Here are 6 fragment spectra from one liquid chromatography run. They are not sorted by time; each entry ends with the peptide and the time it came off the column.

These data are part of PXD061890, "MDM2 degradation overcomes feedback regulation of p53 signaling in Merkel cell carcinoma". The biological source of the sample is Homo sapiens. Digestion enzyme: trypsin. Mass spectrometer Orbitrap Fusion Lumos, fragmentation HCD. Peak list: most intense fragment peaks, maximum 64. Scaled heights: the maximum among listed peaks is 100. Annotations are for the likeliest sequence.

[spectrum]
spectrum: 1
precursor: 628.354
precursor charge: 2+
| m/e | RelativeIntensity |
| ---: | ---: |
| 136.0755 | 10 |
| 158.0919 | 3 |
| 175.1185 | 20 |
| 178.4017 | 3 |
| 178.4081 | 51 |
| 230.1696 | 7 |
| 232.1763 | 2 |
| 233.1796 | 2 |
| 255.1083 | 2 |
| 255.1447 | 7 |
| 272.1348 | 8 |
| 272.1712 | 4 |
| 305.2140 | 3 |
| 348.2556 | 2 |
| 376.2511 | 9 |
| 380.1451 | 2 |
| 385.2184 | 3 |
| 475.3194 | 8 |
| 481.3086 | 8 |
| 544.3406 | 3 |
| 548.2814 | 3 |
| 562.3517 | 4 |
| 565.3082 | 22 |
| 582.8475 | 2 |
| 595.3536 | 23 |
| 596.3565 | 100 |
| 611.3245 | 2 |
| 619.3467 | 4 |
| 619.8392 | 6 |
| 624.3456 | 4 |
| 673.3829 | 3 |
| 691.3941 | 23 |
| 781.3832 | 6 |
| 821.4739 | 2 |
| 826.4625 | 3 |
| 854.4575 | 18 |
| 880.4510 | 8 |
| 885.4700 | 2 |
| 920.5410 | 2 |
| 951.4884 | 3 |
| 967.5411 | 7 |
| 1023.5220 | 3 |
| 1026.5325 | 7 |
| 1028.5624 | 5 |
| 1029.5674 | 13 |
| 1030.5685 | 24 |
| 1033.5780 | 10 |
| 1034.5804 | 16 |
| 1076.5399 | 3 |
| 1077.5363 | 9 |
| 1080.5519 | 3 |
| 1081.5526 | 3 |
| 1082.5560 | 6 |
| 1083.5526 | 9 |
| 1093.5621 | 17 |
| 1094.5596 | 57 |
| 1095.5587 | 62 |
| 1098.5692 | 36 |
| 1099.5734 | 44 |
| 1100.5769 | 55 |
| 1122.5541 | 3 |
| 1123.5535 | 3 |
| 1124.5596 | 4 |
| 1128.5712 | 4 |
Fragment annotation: 175.1185 -> y1, 565.3082 -> y4, 781.3832 -> y6, 880.4510 -> y7, 376.2511 -> b1, 475.3194 -> b2, 562.3517 -> b3, 691.3941 -> b4, 854.4575 -> b5, 967.5411 -> b6, 158.0919 -> y1-17, 272.1348 -> y2-17, 385.2184 -> y3-17, 548.2814 -> y4-17, 544.3406 -> b3-18, 673.3829 -> b4-18, 348.2556 -> a1, 826.4625 -> a5, 619.3467 -> precursor-18^2, 619.8392 -> precursor-17^2, 380.1451 -> internal-SEY, 136.0755 -> immonium Y, 305.2140 -> tag ion
ID: (+304.21)-AVSEYLNR (99%)
tR = 15.4 min

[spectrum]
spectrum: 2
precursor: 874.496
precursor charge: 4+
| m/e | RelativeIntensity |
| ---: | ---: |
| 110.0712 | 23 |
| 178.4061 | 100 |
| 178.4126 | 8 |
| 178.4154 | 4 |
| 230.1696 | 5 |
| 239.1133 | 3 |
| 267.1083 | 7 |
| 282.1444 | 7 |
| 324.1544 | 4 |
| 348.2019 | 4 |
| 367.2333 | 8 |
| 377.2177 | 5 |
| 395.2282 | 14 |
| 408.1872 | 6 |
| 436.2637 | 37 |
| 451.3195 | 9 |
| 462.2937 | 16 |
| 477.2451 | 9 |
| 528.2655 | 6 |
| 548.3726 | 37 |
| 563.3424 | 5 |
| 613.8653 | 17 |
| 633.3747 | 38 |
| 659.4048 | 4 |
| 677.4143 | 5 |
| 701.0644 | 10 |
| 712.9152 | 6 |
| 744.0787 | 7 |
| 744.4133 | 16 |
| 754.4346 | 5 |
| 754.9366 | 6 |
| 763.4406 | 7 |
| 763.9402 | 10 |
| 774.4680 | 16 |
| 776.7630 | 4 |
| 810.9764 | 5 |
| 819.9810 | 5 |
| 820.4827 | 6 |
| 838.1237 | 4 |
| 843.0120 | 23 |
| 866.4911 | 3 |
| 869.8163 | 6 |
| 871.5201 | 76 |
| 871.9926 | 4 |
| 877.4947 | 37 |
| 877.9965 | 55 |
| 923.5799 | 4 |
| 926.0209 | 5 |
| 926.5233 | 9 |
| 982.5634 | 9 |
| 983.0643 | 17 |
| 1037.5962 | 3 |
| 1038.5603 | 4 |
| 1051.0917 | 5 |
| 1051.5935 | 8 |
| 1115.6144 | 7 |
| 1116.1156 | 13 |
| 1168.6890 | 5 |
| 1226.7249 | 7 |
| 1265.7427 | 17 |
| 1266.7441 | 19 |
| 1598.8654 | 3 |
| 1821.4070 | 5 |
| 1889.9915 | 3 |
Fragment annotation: 451.3195 -> y1, 548.3726 -> y2, 677.4143 -> y3, 774.4680 -> y4, 871.5201 -> y5, 436.2637 -> y5^2, 1168.6890 -> y8, 1265.7427 -> y9, 633.3747 -> y9^2, 923.5799 -> b3, 462.2937 -> b3^2, 563.3424 -> b5^2, 1226.7249 -> b6, 613.8653 -> b6^2, 712.9152 -> b8^2, 763.4406 -> b9^2, 819.9810 -> b10^2, 877.4947 -> b11^2, 926.0209 -> b12^2, 982.5634 -> b13^2, 1051.0917 -> b14^2, 701.0644 -> b14^3, 1115.6144 -> b15^2, 744.0787 -> b15^3, 659.4048 -> y3-18, 754.4346 -> b9-18^2, 810.9764 -> b10-18^2, 239.1133 -> internal-HE-28, 267.1083 -> internal-HE, 282.1444 -> internal-PPS, 324.1544 -> internal-EPP, 348.2019 -> internal-PIH, 395.2282 -> internal-PPSL, 477.2451 -> internal-PIHE, 528.2655 -> internal-PTTID, 110.0712 -> immonium H, 744.4133 -> b15^3 13C, 754.9366 -> b9-18^2 13C, 763.9402 -> b9^2 13C, 820.4827 -> b10^2 13C, 877.9965 -> b11^2 13C, 926.5233 -> b12^2 13C, 983.0643 -> b13^2 13C, 1051.5935 -> b14^2 13C, 1116.1156 -> b15^2 13C, 1266.7441 -> y9 13C
ID: (+304.21)-K(+304.21)ADTTTPTTIDPIHEPPSLPPEPK(+304.21) (99%)
tR = 43.1 min

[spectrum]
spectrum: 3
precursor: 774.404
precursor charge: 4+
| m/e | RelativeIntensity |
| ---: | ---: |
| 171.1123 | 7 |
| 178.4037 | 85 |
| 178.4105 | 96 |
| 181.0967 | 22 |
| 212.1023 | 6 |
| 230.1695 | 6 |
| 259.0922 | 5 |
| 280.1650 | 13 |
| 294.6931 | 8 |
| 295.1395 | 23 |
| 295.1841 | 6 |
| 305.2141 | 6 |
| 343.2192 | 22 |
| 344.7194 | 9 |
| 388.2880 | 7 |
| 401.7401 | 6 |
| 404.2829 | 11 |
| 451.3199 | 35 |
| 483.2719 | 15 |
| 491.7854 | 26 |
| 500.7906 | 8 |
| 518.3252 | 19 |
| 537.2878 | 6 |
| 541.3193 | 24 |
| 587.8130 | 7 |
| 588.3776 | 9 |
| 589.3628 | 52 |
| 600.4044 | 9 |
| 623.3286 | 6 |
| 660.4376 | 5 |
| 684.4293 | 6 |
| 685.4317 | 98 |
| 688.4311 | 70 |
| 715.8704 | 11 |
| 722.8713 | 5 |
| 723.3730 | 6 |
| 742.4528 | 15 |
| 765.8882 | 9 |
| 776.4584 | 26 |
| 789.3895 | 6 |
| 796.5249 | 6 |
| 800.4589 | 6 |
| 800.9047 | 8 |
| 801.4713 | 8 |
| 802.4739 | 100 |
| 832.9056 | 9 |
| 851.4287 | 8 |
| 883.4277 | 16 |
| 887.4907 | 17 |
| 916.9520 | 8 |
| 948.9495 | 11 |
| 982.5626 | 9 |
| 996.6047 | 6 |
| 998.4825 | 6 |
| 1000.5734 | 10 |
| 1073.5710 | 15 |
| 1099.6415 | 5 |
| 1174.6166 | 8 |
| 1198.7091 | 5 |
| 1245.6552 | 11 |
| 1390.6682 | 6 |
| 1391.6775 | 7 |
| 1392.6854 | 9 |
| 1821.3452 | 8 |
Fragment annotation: 451.3199 -> y1, 588.3776 -> y2, 294.6931 -> y2^2, 685.4317 -> y3, 343.2192 -> y3^2, 800.4589 -> y4, 887.4907 -> y5, 1073.5710 -> y6, 537.2878 -> y6^2, 1174.6166 -> y7, 587.8130 -> y7^2, 1245.6552 -> y8, 623.3286 -> y8^2, 715.8704 -> y10^2, 789.3895 -> y11^2, 832.9056 -> y12^2, 883.4277 -> y13^2, 948.9495 -> y14^2, 998.4825 -> y15^2, 404.2829 -> b1, 518.3252 -> b2, 589.3628 -> b3, 688.4311 -> b4, 802.4739 -> b5, 1000.5734 -> b7, 1099.6415 -> b8, 1198.7091 -> b9, 800.9047 -> y12-64^2, 851.4287 -> y13-64^2, 916.9520 -> y14-64^2, 982.5626 -> b7-18, 660.4376 -> a4, 171.1123 -> internal-AV, 212.1023 -> internal-NP, 305.2141 -> tag ion
ID: (+304.21)-VNAVNPTVVMTSM(+15.99)GQATWSDPHK(+304.21) (99%)
tR = 46.5 min

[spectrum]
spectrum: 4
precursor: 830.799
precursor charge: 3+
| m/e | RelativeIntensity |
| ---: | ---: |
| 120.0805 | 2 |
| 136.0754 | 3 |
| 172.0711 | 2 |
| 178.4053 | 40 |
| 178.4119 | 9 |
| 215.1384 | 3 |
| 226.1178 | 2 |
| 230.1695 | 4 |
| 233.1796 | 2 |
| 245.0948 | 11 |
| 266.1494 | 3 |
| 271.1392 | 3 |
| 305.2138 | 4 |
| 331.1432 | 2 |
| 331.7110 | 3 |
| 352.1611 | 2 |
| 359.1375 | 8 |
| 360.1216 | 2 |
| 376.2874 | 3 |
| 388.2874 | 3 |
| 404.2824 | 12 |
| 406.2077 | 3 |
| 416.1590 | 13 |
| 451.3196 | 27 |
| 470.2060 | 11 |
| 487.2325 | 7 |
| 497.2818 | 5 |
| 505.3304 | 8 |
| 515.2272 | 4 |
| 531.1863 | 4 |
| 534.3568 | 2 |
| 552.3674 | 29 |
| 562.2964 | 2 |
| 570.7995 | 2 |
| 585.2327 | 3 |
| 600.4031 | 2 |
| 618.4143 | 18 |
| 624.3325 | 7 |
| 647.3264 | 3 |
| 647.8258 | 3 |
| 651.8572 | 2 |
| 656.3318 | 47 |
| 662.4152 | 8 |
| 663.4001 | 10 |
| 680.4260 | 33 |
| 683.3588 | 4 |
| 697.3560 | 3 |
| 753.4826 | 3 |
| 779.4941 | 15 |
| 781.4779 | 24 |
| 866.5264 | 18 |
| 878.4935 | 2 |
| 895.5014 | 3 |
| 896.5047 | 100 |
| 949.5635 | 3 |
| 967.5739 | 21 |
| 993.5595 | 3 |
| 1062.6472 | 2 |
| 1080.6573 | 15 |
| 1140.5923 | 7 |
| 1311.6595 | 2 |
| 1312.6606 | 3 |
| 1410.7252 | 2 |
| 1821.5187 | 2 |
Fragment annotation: 451.3196 -> y1, 552.3674 -> y2, 680.4260 -> y3, 779.4941 -> y4, 866.5264 -> y5, 967.5739 -> y6, 1080.6573 -> y7, 404.2824 -> b1, 505.3304 -> b2, 618.4143 -> b3, 781.4779 -> b4, 896.5047 -> b5, 993.5595 -> b6, 1140.5923 -> b7, 1311.6595 -> b9, 1410.7252 -> b10, 534.3568 -> y2-18, 662.4152 -> y3-18, 663.4001 -> y3-17, 331.7110 -> y3-18^2, 949.5635 -> y6-18, 1062.6472 -> y7-18, 600.4031 -> b3-18, 878.4935 -> b5-18, 376.2874 -> a1, 753.4826 -> a4, 172.0711 -> internal-NG, 215.1384 -> internal-TL, 245.0948 -> internal-PM(+15.99), 271.1392 -> internal-NGV, 359.1375 -> internal-PM(+15.99)N, 360.1216 -> internal-DPM(+15.99), 416.1590 -> internal-PM(+15.99)NG, 515.2272 -> internal-PM(+15.99)NGV, 136.0754 -> immonium Y, 305.2138 -> tag ion, 1312.6606 -> b9 13C
ID: (+304.21)-VTLYDPM(+15.99)NGVLTSVQTK(+304.21) (99%)
tR = 55.9 min

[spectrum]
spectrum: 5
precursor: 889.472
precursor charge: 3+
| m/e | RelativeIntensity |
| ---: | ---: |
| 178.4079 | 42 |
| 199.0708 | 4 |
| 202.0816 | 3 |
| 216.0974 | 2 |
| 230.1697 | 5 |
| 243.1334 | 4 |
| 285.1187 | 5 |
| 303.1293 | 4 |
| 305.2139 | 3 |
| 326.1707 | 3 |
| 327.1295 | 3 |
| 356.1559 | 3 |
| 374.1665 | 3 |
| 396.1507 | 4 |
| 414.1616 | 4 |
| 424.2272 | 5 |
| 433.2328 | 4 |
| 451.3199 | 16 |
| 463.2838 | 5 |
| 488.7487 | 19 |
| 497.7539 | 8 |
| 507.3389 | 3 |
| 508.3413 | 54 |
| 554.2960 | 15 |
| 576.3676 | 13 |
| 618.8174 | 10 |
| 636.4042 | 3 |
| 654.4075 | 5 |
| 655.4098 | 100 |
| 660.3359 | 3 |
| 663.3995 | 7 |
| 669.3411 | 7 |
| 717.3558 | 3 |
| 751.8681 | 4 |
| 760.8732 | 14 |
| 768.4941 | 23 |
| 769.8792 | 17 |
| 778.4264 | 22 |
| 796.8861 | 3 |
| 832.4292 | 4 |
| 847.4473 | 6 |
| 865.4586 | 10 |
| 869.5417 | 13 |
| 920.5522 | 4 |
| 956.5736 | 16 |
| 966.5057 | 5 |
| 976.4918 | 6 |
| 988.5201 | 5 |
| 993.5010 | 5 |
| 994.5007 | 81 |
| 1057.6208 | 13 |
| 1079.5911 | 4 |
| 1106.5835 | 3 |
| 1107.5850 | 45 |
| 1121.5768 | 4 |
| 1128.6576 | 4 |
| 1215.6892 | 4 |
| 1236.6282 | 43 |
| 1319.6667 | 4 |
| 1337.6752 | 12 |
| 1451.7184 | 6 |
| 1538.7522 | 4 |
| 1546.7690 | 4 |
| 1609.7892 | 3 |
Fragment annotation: 451.3199 -> y1, 508.3413 -> y2, 655.4098 -> y3, 768.4941 -> y4, 869.5417 -> y5, 956.5736 -> y6, 1057.6208 -> y7, 1128.6576 -> y8, 1215.6892 -> y9, 463.2838 -> b2, 576.3676 -> b3, 663.3995 -> b4, 778.4264 -> b5, 865.4586 -> b6, 994.5007 -> b7, 1107.5850 -> b8, 1236.6282 -> b9, 1337.6752 -> b10, 1451.7184 -> b11, 1538.7522 -> b12, 1609.7892 -> b13, 993.5010 -> y16-18^2, 847.4473 -> b6-18, 976.4918 -> b7-18, 1319.6667 -> b10-18, 966.5057 -> a7, 1079.5911 -> a8, 202.0816 -> internal-NS, 216.0974 -> internal-TN, 243.1334 -> internal-EI, 285.1187 -> internal-TNS-18, 303.1293 -> internal-TNS, 374.1665 -> internal-TNSA, 305.2139 -> tag ion
ID: (+304.21)-GTLSDSEIETNSATSTIFGK(+304.21) (99%)
tR = 52.5 min

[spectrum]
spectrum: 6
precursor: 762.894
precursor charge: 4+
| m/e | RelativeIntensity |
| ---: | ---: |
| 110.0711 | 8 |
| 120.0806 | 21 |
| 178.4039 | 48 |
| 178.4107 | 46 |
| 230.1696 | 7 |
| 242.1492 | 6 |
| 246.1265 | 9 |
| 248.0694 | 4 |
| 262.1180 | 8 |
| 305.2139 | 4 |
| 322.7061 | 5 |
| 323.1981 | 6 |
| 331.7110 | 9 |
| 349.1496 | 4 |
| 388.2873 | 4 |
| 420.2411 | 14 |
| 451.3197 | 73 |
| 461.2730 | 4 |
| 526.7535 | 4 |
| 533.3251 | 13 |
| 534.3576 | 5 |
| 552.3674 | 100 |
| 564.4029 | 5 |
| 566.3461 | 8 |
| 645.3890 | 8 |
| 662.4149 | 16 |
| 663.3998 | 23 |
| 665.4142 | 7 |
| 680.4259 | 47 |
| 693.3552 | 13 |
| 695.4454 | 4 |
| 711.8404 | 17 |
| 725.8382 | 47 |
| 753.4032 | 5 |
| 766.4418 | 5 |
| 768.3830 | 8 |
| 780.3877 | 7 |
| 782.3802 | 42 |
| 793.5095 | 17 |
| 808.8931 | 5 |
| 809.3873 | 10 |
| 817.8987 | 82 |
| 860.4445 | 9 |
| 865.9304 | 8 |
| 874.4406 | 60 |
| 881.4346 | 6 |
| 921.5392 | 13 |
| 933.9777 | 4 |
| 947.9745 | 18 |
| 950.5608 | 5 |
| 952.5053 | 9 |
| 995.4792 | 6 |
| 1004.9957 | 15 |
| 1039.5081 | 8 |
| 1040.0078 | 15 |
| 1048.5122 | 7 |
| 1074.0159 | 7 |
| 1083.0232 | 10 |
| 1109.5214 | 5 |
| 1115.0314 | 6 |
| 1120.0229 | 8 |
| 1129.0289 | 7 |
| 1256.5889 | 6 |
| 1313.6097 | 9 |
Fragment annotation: 451.3197 -> y1, 552.3674 -> y2, 680.4259 -> y3, 793.5095 -> y4, 420.2411 -> b1, 533.3251 -> b2, 693.3552 -> b3, 780.3877 -> b4, 881.4346 -> b5, 995.4792 -> b6, 1109.5214 -> b8, 1256.5889 -> b9, 1313.6097 -> b10, 725.8382 -> b11^2, 782.3802 -> b12^2, 817.8987 -> b13^2, 874.4406 -> b14^2, 947.9745 -> b15^2, 1004.9957 -> b16^2, 1048.5122 -> b17^2, 534.3576 -> y2-18, 662.4149 -> y3-18, 663.3998 -> y3-17, 331.7110 -> y3-18^2, 808.8931 -> b13-18^2, 809.3873 -> b13-17^2, 865.9304 -> b14-17^2, 1039.5081 -> b17-18^2, 1040.0078 -> b17-17^2, 1120.0229 -> b18-17^2, 242.1492 -> internal-LQ, 248.0694 -> internal-C(+57.02)S, 262.1180 -> internal-FN, 349.1496 -> internal-FNS, 110.0711 -> immonium H, 120.0806 -> immonium F, 305.2139 -> tag ion
ID: (+304.21)-DLC(+57.02)STNGGFGHLAIFNSC(+57.02)LQTK(+304.21) (99%)
tR = 64.5 min